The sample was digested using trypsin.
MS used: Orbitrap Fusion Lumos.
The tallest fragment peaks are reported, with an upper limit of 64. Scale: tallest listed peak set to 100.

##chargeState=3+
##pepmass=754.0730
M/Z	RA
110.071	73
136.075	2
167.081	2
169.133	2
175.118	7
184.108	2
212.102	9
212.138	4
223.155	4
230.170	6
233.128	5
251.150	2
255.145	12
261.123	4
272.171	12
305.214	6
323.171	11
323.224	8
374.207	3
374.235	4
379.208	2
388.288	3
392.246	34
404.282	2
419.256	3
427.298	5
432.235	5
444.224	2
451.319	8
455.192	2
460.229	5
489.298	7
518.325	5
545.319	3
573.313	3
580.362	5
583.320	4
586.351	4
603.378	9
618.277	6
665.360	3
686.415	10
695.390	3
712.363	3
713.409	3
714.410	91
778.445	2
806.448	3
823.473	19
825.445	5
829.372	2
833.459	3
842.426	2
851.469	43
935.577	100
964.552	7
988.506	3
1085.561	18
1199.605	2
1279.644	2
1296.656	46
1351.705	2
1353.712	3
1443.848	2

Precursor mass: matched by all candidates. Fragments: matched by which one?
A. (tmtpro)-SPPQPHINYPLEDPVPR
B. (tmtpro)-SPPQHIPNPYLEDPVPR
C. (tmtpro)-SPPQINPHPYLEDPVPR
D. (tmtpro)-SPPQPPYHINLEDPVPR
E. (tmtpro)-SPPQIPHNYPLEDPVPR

B, which is (tmtpro)-SPPQHIPNPYLEDPVPR.

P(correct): 0.99
Assignments: {"y1": 175.118, "y2": 272.171, "y5": 583.320, "y6": 712.363, "y7": 825.445, "y8": 988.506, "y9": 1085.561, "y10": 1199.605, "y11": 1296.656, "b1": 392.246, "b2": 489.298, "b3": 586.351, "b4": 714.410, "b5": 851.469, "b6": 964.552, "y2-17": 255.145, "b5-18": 833.459, "a4": 686.415, "a5": 823.473, "internal PN-28": 184.108, "internal PN": 212.102, "internal HI-28": 223.155, "internal PY-28": 233.128, "internal HI": 251.150, "internal PY": 261.123, "internal PPQ": 323.171, "internal PYL": 374.207, "internal QHI": 379.208, "internal PPQH": 460.229, "internal PPQHI": 573.313, "internal PYLED": 618.277, "Imm-H": 110.071, "Imm-Y": 136.075, "cleaved tag": 305.214}